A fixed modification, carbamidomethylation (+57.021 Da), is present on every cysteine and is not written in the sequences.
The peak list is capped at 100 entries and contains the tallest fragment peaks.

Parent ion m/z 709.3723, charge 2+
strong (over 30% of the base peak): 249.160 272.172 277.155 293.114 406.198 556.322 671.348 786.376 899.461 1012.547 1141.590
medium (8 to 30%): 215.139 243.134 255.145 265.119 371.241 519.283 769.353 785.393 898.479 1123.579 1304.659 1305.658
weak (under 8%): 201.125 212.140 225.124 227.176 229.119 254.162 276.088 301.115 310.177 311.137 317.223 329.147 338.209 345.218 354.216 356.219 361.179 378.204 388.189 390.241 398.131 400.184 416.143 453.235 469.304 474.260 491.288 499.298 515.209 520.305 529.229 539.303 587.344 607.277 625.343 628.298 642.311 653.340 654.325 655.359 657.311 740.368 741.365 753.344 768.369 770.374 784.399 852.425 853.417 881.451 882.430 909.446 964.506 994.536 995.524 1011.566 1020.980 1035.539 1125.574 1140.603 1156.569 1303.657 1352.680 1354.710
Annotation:
y2 272.172
y3 371.241
y4 499.298
y5 556.322
y6 671.348
y7 786.376
y8 899.461
y9 1012.547
y10 1141.590
y11 1304.659
b2 277.155
b3 406.198
b4 519.283
y2-H2O 254.162
y2-NH3 255.145
y3-NH3 354.216
y6-NH3 654.325
y7-NH3 769.353
y8-NH3 882.430
y9-NH3 995.524
y10-H2O 1123.579
b3-H2O 388.189
a2 249.160
a3 378.204
a4 491.288
int. LN(+0.98)-CO 201.125
int. EL-CO 215.139
int. EL-H2O 225.124
int. LL 227.176
int. LN(+0.98) 229.119
int. EL 243.134
int. YE-CO 265.119
int. YE 293.114
int. N(+0.98)GQ 301.115
int. ELL-H2O 338.209
int. ELL 356.219
int. N(+0.98)GQV 400.184
int. N(+0.98)N(+0.98)GQ 416.143
y11 isotope 1305.658
Putative peptide: IYELLN(+0.98)N(+0.98)GQVPR
Confidence in the match: high
Modified residues: deamidation on N6 and deamidation on N7; Intensity explained: 87%; Bonds covered: 10 of 11

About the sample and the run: The biological material was derived from Galleria mellonella. Conditions of this sample: material: saliva; time: larva; medium: beeswax. Digestion of the proteins employed trypsin. Spectra were acquired on Q Exactive HF.